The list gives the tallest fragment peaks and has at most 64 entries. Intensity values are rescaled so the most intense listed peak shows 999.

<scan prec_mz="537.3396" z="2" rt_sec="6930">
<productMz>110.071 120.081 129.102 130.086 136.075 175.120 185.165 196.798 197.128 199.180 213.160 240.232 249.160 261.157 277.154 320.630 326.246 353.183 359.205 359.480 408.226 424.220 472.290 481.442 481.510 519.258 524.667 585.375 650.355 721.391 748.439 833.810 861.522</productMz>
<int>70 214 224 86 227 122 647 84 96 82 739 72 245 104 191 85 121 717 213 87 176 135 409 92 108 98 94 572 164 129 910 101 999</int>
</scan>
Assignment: VLLYLLSPR
Confidence: confident
Modified residues: none
Error: +0.2 ppm
Matched intensity: 64%
Backbone bonds with an ion: 6 of 8
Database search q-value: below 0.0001
Protein: Pumilio homolog 3 (PUM3, Q15397)
Location: 441-449
Species: Homo sapiens
Assigned peaks: 136.08 = immonium Y, 175.12 = y1, 185.17 = a2, 213.16 = b2, 249.16 = internal-LY-CO, 277.15 = internal-LY, 326.25 = b3, 359.21 = y3, 472.29 = y4, 585.38 = y5, 748.44 = y6, 861.52 = y7

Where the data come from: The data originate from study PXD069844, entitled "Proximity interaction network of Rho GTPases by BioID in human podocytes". Sample origin: Homo sapiens. Experimental condition: material: immortalized podocytes, streptavidin pulldown. Proteolytic enzyme: trypsin. Instrument = Orbitrap Fusion.